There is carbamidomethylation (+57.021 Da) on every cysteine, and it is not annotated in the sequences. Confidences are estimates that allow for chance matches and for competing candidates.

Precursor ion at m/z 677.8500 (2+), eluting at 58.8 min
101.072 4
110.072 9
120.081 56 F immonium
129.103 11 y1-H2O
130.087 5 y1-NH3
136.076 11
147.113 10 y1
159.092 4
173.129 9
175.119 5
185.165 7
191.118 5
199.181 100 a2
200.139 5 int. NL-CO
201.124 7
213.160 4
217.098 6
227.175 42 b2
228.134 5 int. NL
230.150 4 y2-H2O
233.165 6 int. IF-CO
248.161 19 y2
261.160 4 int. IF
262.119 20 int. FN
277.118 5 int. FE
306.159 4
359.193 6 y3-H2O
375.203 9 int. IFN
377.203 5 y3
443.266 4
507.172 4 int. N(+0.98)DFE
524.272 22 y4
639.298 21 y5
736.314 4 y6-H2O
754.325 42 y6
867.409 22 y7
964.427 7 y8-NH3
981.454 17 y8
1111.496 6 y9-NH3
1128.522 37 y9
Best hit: IIFNLN(+0.98)DFETK
Certainty: confident
Molecular formula: C63H95N13O20
Theoretical neutral mass: 1353.6816 Da
Intensity explained: 86%
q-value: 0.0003
Protein: Integrin alpha-2 (Itga2, Q62469)
Species: Mus musculus
Measured neutral mass: 1353.685 Da
Order not shown by the fragments: none

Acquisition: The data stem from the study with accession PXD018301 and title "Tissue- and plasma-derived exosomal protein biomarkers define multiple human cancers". The study covers Homo sapiens and Mus musculus. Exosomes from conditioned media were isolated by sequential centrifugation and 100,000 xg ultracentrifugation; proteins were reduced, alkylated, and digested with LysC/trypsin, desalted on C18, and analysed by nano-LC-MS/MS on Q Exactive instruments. Sample conditions: strain: 4T1 (breast cancer cell line); material: exosomes from cell culture supernatant; extract: sequential ultracentrifugation, tryptic digest. Enzymatic digestion was performed using trypsin. The data were collected using HCD fragmentation.